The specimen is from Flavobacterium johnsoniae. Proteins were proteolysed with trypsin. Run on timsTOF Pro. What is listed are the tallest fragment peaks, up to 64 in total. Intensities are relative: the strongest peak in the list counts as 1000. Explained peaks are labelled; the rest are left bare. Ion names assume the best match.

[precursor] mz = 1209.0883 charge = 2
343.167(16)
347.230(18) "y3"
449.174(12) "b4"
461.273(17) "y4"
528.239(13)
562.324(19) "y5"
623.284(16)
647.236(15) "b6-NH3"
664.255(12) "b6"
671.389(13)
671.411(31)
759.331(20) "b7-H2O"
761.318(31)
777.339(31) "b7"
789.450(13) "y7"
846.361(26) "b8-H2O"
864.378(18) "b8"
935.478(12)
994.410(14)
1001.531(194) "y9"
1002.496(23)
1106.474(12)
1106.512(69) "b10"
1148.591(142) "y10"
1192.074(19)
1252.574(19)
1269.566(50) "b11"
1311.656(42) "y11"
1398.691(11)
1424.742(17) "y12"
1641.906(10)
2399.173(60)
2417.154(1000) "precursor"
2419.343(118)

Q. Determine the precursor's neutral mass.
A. The value is 2416.162 Da, the product of (m/z − 1.00728) and 2.

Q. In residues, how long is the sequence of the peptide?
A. Length: 21 residues.

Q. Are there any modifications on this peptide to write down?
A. No modifications to list.

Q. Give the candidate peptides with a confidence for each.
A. GDEFTNLSELYFPDNLTNVTK
Match probability: 0.90
Other possibilities: none in contention

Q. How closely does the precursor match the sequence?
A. By calculation the m/z is 1209.0790, which means an error of +7.7 ppm.

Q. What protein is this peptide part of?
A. Glutamate synthase domain-containing protein 2 (SAMN05444388_105155, A0A1M5NX10), residues 482 to 502.

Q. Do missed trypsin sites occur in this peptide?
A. No site was missed.